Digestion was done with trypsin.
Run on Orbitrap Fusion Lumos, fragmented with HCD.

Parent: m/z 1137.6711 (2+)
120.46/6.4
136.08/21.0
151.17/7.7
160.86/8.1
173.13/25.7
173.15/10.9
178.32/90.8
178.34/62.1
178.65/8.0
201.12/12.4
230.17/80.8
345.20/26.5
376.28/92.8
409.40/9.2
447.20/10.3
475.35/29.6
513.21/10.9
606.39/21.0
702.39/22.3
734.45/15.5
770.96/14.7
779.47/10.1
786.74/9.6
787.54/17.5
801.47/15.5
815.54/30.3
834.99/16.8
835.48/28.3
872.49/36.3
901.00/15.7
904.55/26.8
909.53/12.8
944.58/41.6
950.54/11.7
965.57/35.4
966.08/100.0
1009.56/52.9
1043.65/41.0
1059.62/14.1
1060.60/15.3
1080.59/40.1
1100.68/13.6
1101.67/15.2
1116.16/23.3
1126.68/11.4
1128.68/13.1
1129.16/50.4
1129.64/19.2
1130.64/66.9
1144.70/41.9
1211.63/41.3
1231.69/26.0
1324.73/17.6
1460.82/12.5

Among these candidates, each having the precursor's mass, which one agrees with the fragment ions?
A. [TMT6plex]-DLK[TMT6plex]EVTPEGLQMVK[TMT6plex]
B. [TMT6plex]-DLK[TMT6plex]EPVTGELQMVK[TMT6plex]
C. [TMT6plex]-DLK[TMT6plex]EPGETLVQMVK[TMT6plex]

A, peptide [TMT6plex]-DLK[TMT6plex]EVTPEGLQMVK[TMT6plex].

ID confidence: high
Peak identities:
internal-VT-CO: 173.13
internal-VT: 201.12
cleaved tag: 230.17
b(1): 345.20
y(1): 376.28
y(2): 475.35
y(3): 606.39
a(3): 787.54
b(3): 815.54
y(6): 904.55
b(4): 944.58
y(13)^2: 965.57
b(5): 1043.65
b(6)-H2O: 1126.68
precursor-NH3^2: 1129.16
y(8): 1130.64
b(6): 1144.70
y(9): 1231.69